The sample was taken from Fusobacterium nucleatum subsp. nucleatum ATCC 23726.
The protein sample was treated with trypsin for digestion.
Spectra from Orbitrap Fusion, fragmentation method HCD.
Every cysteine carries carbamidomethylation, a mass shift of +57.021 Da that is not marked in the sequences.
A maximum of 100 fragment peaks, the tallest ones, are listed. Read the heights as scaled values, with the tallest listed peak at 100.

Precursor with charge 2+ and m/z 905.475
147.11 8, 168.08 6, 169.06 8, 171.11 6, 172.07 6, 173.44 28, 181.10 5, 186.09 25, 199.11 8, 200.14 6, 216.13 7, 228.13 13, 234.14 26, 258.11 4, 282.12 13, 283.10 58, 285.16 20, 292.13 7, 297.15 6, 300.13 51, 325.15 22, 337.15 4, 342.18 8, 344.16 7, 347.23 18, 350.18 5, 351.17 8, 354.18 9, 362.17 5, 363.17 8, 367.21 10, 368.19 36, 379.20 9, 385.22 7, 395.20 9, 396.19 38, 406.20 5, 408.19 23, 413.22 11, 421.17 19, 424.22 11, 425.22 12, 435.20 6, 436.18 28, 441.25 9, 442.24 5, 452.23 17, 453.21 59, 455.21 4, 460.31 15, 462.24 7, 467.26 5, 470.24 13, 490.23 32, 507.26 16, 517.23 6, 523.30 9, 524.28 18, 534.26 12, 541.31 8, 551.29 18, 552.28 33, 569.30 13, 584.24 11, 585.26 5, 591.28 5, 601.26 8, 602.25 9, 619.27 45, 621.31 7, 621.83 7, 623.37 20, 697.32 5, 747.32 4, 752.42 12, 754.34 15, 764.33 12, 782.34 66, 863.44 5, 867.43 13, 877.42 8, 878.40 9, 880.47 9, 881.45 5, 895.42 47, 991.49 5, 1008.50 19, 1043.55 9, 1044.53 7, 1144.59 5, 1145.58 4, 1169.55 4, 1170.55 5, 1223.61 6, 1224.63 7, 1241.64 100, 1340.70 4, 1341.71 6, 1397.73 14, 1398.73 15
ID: QGNLGVPTYQEYIISK
Estimated confidence: very high
Modified residues: none
Monoisotopic mass: 1808.9309 Da
Intensity explained: 62%
Species: Fusobacterium nucleatum
Neutral mass: 1808.935 Da
Stretches of unproven order: Q1-G2
Peak identities: 147.11 = y_1; 168.08 = b_2-H2O; 169.06 = b_2-NH3; 171.11 = int(LG); 172.07 = int(GN); 181.10 = int(PT-H2O); 186.09 = b_2; 199.11 = int(PT); 200.14 = int(NL-CO); 216.13 = y_2-H2O; 228.13 = int(NL); 234.14 = y_2; 258.11 = int(QE); 282.12 = b_3-H2O; 283.10 = b_3-NH3; 285.16 = int(GNL); 292.13 = int(YQ); 300.13 = b_3; 342.18 = int(GNLG); 347.23 = y_3; 395.20 = b_4-H2O; 396.19 = b_4-NH3; 421.17 = int(YQE); 442.24 = a_5; 452.23 = b_5-H2O; 453.21 = b_5-NH3; 460.31 = y_4; 470.24 = b_5; 490.23 = int(PTYQ); 541.31 = a_6; 551.29 = b_6-H2O; 552.28 = b_6-NH3; 569.30 = b_6; 584.24 = int(YQEY); 619.27 = int(PTYQE); 623.37 = y_5; 752.42 = y_6; 782.34 = int(PTYQEY); 863.44 = y_7-NH3; 880.47 = y_7; 1043.55 = y_8; 1144.59 = y_9; 1169.55 = b_11-H2O; 1170.55 = b_11-NH3; 1241.64 = y_10; 1340.70 = y_11; 1341.71 = y_11 isotope; 1397.73 = y_12; 1398.73 = y_12 isotope